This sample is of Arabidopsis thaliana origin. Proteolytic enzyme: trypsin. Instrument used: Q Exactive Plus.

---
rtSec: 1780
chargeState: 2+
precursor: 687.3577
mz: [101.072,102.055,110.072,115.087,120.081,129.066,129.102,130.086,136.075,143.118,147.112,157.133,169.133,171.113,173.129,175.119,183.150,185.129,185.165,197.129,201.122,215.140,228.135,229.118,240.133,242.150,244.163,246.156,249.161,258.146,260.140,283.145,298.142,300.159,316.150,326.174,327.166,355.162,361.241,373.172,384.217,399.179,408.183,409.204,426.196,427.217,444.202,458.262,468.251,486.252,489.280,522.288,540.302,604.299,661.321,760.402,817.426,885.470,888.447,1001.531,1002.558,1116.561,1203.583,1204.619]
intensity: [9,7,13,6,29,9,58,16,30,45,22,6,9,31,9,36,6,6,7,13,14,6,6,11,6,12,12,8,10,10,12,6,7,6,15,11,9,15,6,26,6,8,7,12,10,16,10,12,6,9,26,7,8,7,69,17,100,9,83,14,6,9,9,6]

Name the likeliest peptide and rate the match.
GLSDLAGVGDNTVR (secure, 99%)

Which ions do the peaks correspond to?
175.119 → y1
489.280 → y4
604.299 → y5
661.321 → y6
760.402 → y7
817.426 → y8
409.204 → y8++
888.447 → y9
1001.531 → y10
1116.561 → y11
1203.583 → y12
171.113 → b2
258.146 → b3
373.172 → b4
486.252 → b5
240.133 → b3-H2O
355.162 → b4-H2O
468.251 → b5-H2O
143.118 → a2
458.262 → a5
101.072 → int(AG-CO)
129.066 → int(AG)
157.133 → int(LA-CO)
173.129 → int(LS-CO)
185.129 → int(LA)
201.122 → int(LS)
228.135 → int(AGV)
229.118 → int(DL)
242.150 → int(LAG)
298.142 → int(LSD-H2O)
316.150 → int(LSD)

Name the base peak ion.
Assignment for m/z 817.426: y8, i.e. the last 8 residues (GVGDNTVR), charge 1+.